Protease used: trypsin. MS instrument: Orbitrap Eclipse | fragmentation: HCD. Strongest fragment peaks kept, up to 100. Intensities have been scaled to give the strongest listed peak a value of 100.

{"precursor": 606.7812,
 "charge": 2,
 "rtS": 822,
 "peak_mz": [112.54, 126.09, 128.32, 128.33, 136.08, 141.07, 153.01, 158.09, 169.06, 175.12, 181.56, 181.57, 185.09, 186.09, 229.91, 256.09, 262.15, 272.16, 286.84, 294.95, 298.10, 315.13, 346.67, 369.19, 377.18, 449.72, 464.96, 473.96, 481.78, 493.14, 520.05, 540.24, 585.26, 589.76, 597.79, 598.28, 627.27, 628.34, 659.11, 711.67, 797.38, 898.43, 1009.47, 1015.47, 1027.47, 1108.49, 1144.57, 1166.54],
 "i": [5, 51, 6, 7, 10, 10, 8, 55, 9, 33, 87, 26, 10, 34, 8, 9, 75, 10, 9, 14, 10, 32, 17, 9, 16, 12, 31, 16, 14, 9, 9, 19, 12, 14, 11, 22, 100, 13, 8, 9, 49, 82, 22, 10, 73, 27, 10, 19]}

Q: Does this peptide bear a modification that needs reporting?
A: Yes, record acetylation on K5.

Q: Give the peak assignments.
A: 175.12 y1+ +R, 262.15 y2+ +S, 377.18 y3+ +D, 540.24 y4+ +Y, 627.27 y5+ +S, 797.38 y6+ +K[Acetyl], 898.43 y7+ +T, 449.72 y7++, 1027.47 y8+ +E, 186.09 b2+ +NA, 315.13 b3+ +E, 1009.47 y8-H2O+, 169.06 b2-NH3+, 298.10 b3-NH3+, 158.09 a2+, 272.16 internal-TK[Acetyl], 126.09 imm K(ac)-NH3, 136.08 imm Y

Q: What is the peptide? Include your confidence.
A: NAETK[Acetyl]SYDSR
Chance of being right: 0.99
Next best: nothing close